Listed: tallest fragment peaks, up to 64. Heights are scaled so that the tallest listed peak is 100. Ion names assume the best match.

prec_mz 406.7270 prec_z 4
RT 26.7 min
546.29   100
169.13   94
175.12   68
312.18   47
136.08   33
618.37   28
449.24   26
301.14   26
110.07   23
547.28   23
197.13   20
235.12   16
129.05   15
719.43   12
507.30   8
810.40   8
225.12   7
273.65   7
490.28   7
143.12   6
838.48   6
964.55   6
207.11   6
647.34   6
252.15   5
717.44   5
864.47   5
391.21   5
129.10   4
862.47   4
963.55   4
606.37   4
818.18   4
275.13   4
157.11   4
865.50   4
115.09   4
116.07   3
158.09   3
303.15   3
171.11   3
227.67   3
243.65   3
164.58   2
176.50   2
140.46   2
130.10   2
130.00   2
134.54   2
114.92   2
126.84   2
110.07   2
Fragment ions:
y1: 175.12
y2: 312.18
y3: 449.24
y3²⁺: 225.12
y4: 546.29
y4²⁺: 273.65
y5: 647.34
y6: 810.40
b2: 197.13
y1-H2O: 157.11
y1-NH3: 158.09
a2: 169.13
VA-CO internal: 143.12
VA internal: 171.11
PH internal: 235.12
HH internal: 275.13
AYR internal: 391.21
VAYR internal: 490.28
imm. H: 110.07
imm. Y: 136.08
Peptide matches:
1. PVAYRVKYTPHHR: firm, 99%
Chemical formula: C75H114N24O17
Mass error: -0.3 ppm
Share of listed intensity explained: 70%
From protein: Glutamine--tRNA ligase (QARS1, P47897)
Residues: 415-427
Residues whose order the peaks leave open: P1-V2, A3-K7

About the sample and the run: The sample was obtained from Homo sapiens. The method of fragmentation was HCD.